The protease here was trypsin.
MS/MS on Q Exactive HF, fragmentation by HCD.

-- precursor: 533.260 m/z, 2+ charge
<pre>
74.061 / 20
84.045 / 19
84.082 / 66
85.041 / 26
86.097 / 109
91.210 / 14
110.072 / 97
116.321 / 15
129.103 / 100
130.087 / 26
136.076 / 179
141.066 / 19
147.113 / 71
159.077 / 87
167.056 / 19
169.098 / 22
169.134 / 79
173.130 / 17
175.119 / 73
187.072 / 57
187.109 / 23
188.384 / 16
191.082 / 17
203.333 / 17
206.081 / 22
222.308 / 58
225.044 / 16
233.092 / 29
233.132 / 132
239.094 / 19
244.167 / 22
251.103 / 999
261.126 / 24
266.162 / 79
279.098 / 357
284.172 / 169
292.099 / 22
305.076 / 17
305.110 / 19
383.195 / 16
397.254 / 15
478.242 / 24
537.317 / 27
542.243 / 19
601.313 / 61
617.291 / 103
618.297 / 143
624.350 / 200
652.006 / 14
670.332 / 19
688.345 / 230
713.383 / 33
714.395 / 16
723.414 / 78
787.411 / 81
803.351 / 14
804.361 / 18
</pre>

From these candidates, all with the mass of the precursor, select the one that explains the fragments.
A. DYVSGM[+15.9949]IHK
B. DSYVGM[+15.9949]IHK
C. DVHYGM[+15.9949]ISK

(A)

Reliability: 99%
Peak identities: 84.082 = imm(K-NH3), 86.097 = imm(L/I), 110.072 = imm(H), 129.103 = y1-H2O, 130.087 = y1-NH3, 136.076 = imm(Y), 147.113 = y1, 169.098 = internal VS-H2O, 187.109 = internal VS, 233.132 = internal M[+15.9949]I-CO, 251.103 = a2, 261.126 = internal M[+15.9949]I, 266.162 = y2-H2O, 279.098 = b2, 284.172 = y2, 292.099 = internal SGM[+15.9949], 397.254 = y3, 537.317 = y5-CH4SO, 601.313 = y5, 624.350 = y6-CH4SO, 670.332 = y6-H2O, 688.345 = y6, 723.414 = y7-CH4SO, 787.411 = y7